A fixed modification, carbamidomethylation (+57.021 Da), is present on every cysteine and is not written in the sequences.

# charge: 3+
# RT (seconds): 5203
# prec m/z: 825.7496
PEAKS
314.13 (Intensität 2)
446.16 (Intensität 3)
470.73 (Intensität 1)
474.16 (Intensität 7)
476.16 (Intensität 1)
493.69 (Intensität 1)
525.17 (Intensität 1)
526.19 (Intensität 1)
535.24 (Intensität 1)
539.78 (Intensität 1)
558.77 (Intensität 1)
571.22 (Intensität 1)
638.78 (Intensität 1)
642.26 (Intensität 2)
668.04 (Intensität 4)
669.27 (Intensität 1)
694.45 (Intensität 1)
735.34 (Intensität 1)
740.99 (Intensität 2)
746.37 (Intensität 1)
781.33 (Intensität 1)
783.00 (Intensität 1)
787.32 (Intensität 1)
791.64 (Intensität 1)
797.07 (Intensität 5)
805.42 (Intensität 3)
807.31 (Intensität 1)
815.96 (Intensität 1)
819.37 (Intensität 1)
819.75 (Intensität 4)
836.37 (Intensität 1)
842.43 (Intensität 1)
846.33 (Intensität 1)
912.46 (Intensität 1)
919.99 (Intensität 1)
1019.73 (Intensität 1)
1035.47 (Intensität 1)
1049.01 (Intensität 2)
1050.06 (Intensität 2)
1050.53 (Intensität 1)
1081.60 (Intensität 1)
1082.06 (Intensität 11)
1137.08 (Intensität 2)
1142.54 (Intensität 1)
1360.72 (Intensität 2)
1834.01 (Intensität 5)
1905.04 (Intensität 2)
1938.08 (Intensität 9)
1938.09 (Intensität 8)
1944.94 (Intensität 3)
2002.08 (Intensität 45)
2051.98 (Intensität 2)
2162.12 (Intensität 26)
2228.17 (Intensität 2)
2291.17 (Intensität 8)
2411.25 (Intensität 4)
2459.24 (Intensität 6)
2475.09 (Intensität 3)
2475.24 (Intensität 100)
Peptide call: SPECPAGFIRPPLIM[+15.9949]LSVDGFR
Chance of being right: 90%
Other possibilities: n/a
Modifications: oxidation on M15
Monoisotopic mass: 2474.2450 Da
Protein: Ectonucleotide pyrophosphatase/phosphodiesterase 2 (LOC116055694, A0A8C9XMB3)
Measured neutral mass: 2474.227 Da
Stretches of unproven order: S1-P2, G7-F8, I9-R10, P11-I14, M15-D19, G20-R22
Peak identities: b3 at 314.13, y8(2+) at 470.73, b4 at 474.16, b5 at 571.22, b6 at 642.26, parent-H2O(3+) at 819.75, b8 at 846.33, b19(2+) at 1049.01, y20-H2O(2+) at 1137.08, b21-NH3(2+) at 1142.54, y12 at 1360.72, y16 at 1834.01, y17 at 1905.04, y18-CH4SO at 1938.08, y18 at 2002.08, y19 at 2162.12, y20 at 2291.17, parent at 2475.24

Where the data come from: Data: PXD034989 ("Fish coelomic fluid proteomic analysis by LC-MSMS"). Enzymatic digestion was performed using trypsin. Instrument: timsTOF Pro.